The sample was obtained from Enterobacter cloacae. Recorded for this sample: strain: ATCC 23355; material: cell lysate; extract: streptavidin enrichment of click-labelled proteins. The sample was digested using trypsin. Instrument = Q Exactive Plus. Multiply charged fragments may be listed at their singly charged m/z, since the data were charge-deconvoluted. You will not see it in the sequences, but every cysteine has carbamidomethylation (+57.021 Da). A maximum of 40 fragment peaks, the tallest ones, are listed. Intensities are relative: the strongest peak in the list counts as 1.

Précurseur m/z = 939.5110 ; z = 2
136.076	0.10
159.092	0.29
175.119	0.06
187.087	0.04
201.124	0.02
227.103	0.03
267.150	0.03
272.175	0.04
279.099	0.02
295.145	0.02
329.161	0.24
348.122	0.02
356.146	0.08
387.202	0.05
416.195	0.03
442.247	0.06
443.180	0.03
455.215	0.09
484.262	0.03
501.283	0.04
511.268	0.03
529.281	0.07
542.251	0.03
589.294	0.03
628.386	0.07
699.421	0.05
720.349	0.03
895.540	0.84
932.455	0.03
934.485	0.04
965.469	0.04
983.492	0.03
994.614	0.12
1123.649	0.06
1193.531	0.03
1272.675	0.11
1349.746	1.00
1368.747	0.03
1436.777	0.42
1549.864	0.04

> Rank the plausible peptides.
AAWLSPEEVPVAPITAAR
Match probability: 0.99

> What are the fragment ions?
175.119 y1, 628.386 y6, 699.421 y7, 895.540 y9, 994.614 y10, 1123.649 y11, 1349.746 y13, 1436.777 y14, 1549.864 y15, 329.161 b3, 442.247 b4, 529.281 b5, 983.492 b9, 511.268 b5-H2O, 965.469 b9-H2O, 501.283 a5, 201.124 internal-LS, 227.103 internal-PE, 356.146 internal-PEE, 387.202 internal-WLS, 443.180 internal-SPEE, 455.215 internal-PEEV, 484.262 internal-WLSP, 159.092 immonium W

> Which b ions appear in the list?
b3, b4, b5 and b9.

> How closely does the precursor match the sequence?
Compared with the calculated m/z (939.5096), the error amounts to +1.5 ppm.

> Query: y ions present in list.
y1, y6, y7, y9, y10, y11, y13, y14 and y15.